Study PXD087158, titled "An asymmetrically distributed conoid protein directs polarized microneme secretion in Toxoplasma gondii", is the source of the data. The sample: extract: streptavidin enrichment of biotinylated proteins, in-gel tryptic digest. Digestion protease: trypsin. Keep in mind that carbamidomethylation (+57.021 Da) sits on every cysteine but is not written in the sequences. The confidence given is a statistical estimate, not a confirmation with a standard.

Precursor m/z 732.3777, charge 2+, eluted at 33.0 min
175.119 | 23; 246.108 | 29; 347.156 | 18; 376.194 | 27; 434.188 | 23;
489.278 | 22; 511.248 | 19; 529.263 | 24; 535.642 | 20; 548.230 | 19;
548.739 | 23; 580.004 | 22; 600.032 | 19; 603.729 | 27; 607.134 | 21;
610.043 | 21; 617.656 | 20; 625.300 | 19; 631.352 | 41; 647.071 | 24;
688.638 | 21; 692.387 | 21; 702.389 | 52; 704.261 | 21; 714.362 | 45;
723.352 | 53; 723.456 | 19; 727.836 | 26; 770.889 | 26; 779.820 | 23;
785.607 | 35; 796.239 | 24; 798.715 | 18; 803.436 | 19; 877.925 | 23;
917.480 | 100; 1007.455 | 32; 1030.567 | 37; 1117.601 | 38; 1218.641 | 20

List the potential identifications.
SSATSLNTAAALSGGR, confident

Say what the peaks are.
y(1) +R	175.12
y(4) +SGG	376.19
y(5) +L	489.28
y(7) +AA	631.35
y(8) +A	702.39
y(9) +T	803.44
y(10) +N	917.48
y(11) +L	1030.57
y(12) +S	1117.60
y(13) +T	1218.64
b(3) +SSA	246.11
b(4) +T	347.16
b(5) +S	434.19
b(6)-H2O	529.26

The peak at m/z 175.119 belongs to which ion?
At m/z 175.119: y(1), corresponding to the last residue (R), charge 1+.

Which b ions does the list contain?
b3, b4 and b5.